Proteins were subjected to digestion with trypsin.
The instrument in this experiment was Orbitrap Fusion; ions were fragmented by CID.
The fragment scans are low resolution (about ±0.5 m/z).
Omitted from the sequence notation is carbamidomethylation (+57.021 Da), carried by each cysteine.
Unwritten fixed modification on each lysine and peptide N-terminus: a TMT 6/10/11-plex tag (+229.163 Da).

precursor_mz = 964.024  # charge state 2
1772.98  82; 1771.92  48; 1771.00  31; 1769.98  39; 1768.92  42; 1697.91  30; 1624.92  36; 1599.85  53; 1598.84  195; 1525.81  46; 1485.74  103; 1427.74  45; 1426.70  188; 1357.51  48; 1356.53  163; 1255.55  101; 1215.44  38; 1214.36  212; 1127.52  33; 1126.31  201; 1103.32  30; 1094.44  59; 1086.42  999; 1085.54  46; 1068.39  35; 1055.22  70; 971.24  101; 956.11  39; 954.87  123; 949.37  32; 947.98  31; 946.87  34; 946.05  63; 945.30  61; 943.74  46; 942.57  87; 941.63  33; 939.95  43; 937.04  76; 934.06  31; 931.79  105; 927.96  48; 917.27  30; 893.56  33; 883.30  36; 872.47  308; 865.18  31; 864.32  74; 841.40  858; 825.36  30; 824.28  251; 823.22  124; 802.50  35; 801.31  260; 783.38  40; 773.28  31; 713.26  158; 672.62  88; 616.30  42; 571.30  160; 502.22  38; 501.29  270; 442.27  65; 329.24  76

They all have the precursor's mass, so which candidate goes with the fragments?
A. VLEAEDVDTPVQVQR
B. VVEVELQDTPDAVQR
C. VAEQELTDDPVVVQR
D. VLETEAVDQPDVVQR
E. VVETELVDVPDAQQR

It is D, VLETEAVDQPDVVQR. The number of matched b and y ions is 9 for A, 5 for B, 8 for C, 23 for D and 6 for E.

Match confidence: firm, 99%
Annotated peaks:
ion	m/z
b1	329.24
b2	442.27
y4	501.29
y4 iso1	502.22
b3	571.30
y5	616.30
b4	672.62
y6	713.26
a5	773.28
b5-H2O	783.38
b5	801.31
b5 iso1	802.50
y7-NH3	824.28
y7-NH3 iso1	825.36
y7	841.40
b6	872.47
parent-H2O++	954.87
b7	971.24
b8-H2O	1068.39
b8	1086.42
y10	1126.31
b9	1214.36
b9 iso1	1215.44
y11	1255.55
y12	1356.53
y12 iso1	1357.51
b11	1426.70
b11 iso1	1427.74
y13	1485.74
b12	1525.81
y14	1598.84
y14 iso1	1599.85
b13	1624.92